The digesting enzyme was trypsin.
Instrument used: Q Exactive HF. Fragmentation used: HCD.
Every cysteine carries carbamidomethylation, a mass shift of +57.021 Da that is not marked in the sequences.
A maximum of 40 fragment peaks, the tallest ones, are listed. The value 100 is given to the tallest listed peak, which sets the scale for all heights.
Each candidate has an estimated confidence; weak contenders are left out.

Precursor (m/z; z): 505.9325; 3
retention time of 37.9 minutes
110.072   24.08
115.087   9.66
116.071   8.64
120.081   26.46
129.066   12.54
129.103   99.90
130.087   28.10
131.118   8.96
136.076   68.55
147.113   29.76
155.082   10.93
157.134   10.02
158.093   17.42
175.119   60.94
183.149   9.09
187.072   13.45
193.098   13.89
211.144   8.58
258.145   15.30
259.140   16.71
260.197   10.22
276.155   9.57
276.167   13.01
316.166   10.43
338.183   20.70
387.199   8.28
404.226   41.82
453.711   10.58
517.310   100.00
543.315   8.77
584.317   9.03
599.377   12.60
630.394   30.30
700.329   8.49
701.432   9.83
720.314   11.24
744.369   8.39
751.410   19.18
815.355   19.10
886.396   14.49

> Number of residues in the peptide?
The peptide has 15 residues.

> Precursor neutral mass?
1514.776 Da, which is the difference m/z − 1.00728 multiplied by 3.

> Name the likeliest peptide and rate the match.
AKADAGGEDAILQTR [0.95]

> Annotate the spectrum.
158.09  y1-NH3+
175.12  y1+
259.14  y2-NH3+
276.17  y2+
387.20  y3-NH3+
404.23  y3+
517.31  y4+
630.39  y5+
700.33  b8+
701.43  y6+
815.36  b9+
886.40  b10+

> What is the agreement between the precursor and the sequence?
Calculation gives m/z 505.9302, hence an error of +4.5 ppm.

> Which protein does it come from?
Ubiquitin-like-conjugating enzyme ATG3 (Atg3, Q9CPX6), residues 184 to 198.

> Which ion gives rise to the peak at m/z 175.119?
m/z 175.119: y1+, the last residue (R), charge 1+.